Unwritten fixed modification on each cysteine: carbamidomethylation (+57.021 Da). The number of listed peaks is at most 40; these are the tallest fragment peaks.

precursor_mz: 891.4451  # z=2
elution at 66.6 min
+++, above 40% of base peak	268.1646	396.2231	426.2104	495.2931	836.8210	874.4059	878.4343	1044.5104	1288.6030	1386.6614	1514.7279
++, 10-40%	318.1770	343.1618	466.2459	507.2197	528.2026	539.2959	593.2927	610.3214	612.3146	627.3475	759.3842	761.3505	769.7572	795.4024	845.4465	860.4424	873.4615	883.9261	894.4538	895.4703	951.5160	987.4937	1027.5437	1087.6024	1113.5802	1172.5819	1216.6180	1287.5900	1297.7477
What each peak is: 318.18 is y3+ +GNK; 612.31 is y5+ +FF; 759.38 is y6+ +F; 874.41 is y7+ +D; 987.49 is y8+ +I; 1044.51 is y9+ +G; 1172.58 is y10+ +Q; 1287.59 is y11+ +D; 1386.66 is y12+ +V; 1514.73 is y13+ +Q; 268.16 is b2+ +[Delta:H(2)C(2)]-IQ; 396.22 is b3+ +Q; 495.29 is b4+ +V; 610.32 is b5+ +D; 795.40 is b7+ +QG; 593.29 is b5-NH3+; 343.16 is internal QVD
First choice: [Delta:H(2)C(2)]-IQQVDQGIDFFFGNK
Match confidence: highly likely
Lower-ranked matches: none close
Matched intensity: 53%; Bond coverage: 10 of 14; Observed mass: 1780.876 Da; Residues the ladder does not order: I1-Q2, G13-K15

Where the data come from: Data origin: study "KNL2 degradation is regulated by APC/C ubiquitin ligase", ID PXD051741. Species: Arabidopsis thaliana. The sample: extract: IgG bead affinity purification, in-gel tryptic digest. Peptides were produced with trypsin as the protease. The data come from maXis.